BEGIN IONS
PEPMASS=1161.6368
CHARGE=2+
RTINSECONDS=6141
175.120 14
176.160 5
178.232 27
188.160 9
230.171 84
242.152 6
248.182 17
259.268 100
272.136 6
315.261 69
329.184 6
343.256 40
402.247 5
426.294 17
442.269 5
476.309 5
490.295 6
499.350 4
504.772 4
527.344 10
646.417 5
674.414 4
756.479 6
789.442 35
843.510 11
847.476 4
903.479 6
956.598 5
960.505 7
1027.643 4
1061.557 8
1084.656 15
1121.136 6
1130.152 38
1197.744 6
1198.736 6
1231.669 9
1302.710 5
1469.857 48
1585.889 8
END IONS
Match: (+229.16)-IM(+15.99)TFDGGGTLGALSLQLLNR
How sure: 99%
Mass error: -1.1 ppm
Share of listed intensity explained: 64%
Cleavages seen: 11 of 19
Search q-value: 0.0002
Protein: Putative sporulation hydrolase CotR (cotR, O06996)
Species: Bacillus subtilis
Precursor neutral mass: 2321.259 Da
Fragment ions:
175.12	y1
230.17	cleaved tag
242.15	int. LGA
272.14	y2-NH3
315.26	a1
329.18	int. SLQ
343.26	b1
402.25	y3
426.29	b2-CH4SO
442.27	int. LSLQ
490.30	b2
527.34	b3-CH4SO
674.41	b4-CH4SO
756.48	y6
789.44	b5-CH4SO
843.51	y7
903.48	b7-CH4SO
956.60	y8
960.51	b8-CH4SO
1027.64	y9
1061.56	b9-CH4SO
1084.66	y10
1197.74	y11
1231.67	b11-CH4SO
1469.86	y15

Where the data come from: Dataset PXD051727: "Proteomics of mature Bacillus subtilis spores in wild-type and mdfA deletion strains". Origin (species): Bacillus subtilis PY79. Sample details: strain: PY79; material: mature spores; extract: high pH reversed-phase peptide fraction; fraction: 8. The protease used was trypsin. Instrument for these spectra: Orbitrap Fusion.